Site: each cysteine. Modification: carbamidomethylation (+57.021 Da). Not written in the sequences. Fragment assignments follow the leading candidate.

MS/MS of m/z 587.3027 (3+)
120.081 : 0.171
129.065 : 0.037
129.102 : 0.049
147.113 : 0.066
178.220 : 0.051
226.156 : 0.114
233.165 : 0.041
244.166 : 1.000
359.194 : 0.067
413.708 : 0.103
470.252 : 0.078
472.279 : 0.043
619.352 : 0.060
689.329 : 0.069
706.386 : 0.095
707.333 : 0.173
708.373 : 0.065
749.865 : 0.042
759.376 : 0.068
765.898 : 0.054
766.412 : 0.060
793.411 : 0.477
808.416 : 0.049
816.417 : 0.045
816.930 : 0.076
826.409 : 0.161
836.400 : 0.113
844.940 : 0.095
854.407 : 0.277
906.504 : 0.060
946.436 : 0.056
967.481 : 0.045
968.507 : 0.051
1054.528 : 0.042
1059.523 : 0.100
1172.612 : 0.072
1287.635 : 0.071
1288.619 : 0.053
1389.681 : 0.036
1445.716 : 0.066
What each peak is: 147.113 is y1 +K; 244.166 is y2 +P; 359.194 is y3 +D; 472.279 is y4 +I; 619.352 is y5 +F; 706.386 is y6 +S; 793.411 is y7 +S; 906.504 is y8 +L; 765.898 is y13^2; 816.417 is y14^2 +T; 844.940 is y15^2 +G; 129.065 is b2 +AG; 707.333 is b7; 854.407 is b8 +F; 967.481 is b9 +L; 1054.528 is b10 +S; 1288.619 is b12 +SF; 129.102 is y1-18; 226.156 is y2-18; 689.329 is b7-18; 836.400 is b8-18; 826.409 is a8; 120.081 is imm. F
Proposed sequence: AGTDLLNFLSSFIDPK with a sodium ion in place of a proton (+21.982 Da); the site is not settled - probable
Precursor neutral mass: 1758.886 Da

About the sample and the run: Digestion was done with trypsin. Mass spectrometer: Orbitrap Fusion Lumos. Fragmentation method: HCD.